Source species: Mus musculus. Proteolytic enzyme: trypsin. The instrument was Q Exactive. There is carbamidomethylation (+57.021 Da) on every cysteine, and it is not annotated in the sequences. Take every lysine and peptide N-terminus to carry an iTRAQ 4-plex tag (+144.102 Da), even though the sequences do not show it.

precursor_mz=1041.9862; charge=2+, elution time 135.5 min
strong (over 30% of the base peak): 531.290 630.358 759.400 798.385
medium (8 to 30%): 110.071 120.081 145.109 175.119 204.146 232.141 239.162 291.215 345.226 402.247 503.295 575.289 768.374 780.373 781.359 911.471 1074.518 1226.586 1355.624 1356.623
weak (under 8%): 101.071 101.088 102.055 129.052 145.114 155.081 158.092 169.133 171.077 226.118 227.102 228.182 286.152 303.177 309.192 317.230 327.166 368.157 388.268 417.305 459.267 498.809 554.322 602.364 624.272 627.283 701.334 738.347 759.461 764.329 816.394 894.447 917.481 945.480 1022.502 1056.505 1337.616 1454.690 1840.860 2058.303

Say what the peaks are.
175.119 → y1 +R
303.177 → y2 +Q
575.289 → y5 +GSQ
232.141 → b1 +S
345.226 → b2 +L
402.247 → b3 +G
531.290 → b4 +E
630.358 → b5 +V
759.400 → b6 +E
945.480 → b7 +W
1074.518 → b8 +E
158.092 → y1-NH3
286.152 → y2-NH3
701.334 → y7-H3PO4
798.385 → y8-H3PO4
911.471 → y9-H3PO4
1226.586 → y11-H3PO4
1355.624 → y12-H3PO4
1454.690 → y13-H3PO4
1056.505 → b8-H2O
204.146 → a1
317.230 → a2
503.295 → a4
602.364 → a5
917.481 → a7
155.081 → int(PG)
101.071 → Imm-Q
102.055 → Imm-E
145.109 → intact tag
1356.623 → y12-H3PO4+i

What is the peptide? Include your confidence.
1. SLGEVEWELPGS[Phospho]GSQQR: strong, 95%

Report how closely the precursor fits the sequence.
Calc. m/z 1041.9843, error +1.8 ppm.

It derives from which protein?
Nestin (Nes, Q6P5H2), residues 1216 to 1232.